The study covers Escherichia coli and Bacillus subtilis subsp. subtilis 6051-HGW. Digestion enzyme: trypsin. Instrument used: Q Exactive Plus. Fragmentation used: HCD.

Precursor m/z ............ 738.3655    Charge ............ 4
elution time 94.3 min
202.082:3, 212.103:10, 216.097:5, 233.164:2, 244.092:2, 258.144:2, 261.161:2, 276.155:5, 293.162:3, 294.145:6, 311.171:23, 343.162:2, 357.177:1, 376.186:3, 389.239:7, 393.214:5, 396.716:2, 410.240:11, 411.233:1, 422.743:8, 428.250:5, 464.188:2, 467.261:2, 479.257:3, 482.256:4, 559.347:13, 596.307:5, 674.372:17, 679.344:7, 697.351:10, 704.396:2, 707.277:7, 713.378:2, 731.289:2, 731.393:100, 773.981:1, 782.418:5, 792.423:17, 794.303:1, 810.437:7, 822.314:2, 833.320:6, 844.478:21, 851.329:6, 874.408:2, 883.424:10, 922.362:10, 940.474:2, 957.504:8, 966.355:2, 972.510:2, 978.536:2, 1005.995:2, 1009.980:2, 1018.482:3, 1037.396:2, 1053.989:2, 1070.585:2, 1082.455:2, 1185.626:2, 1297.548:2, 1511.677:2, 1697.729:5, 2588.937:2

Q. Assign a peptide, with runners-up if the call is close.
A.
1) NPVVGETIFIDPGHGDQDSGAIGN[Deamidated]GLLEK	very strong

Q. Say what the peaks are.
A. 212.103 [b2+]; 216.097 [internal SGA]; 233.164 [internal IF-CO]; 244.092 [internal DQ]; 258.144 [y2-H2O+]; 261.161 [internal IF]; 276.155 [y2+]; 293.162 [b3-H2O+]; 294.145 [b3-NH3+]; 311.171 [b3+]; 343.162 [internal IGN[Deamidated]G]; 357.177 [internal AIGN[Deamidated]]; 376.186 [internal FID]; 389.239 [y3+]; 393.214 [b4-NH3+]; 410.240 [b4+]; 422.743 [y8++]; 464.188 [internal PGHGD]; 467.261 [b5+]; 559.347 [y5+]; 596.307 [b6+]; 674.372 [y6+]; 679.344 [b7-H2O+]; 697.351 [b7+]; 713.378 [y7-H2O+]; 731.393 [y7+]; 792.423 [b8-H2O+]; 810.437 [b8+]; 844.478 [y8+]; 874.408 [y18-H2O++]; 883.424 [y18++]; 940.474 [b9-NH3+]; 957.504 [b9+]; 1053.989 [b21++]; 1070.585 [b10+]; 1185.626 [b11+]

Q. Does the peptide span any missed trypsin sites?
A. No.